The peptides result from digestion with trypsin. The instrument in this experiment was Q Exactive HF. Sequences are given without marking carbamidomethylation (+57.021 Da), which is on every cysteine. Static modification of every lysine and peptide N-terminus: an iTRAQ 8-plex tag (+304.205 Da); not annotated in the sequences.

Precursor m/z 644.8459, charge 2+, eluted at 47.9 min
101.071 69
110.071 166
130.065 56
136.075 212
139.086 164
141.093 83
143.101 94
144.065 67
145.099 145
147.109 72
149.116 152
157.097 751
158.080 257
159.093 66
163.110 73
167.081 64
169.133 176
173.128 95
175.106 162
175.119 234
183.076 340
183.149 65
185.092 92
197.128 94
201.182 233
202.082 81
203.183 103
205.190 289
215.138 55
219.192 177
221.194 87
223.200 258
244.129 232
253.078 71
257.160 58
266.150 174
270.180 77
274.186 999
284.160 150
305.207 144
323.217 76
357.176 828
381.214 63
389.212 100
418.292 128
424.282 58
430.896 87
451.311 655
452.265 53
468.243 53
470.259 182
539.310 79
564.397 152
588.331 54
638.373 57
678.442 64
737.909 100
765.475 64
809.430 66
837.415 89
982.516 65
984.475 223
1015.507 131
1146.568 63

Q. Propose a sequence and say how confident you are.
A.
* FSVFDDVR (99%)

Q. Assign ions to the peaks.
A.
ion	m/z
y1	175.119
y2-NH3	257.160
y2	274.186
y3	389.212
a1	424.282
b2	539.310
b3	638.373
y7	837.415
b6	1015.507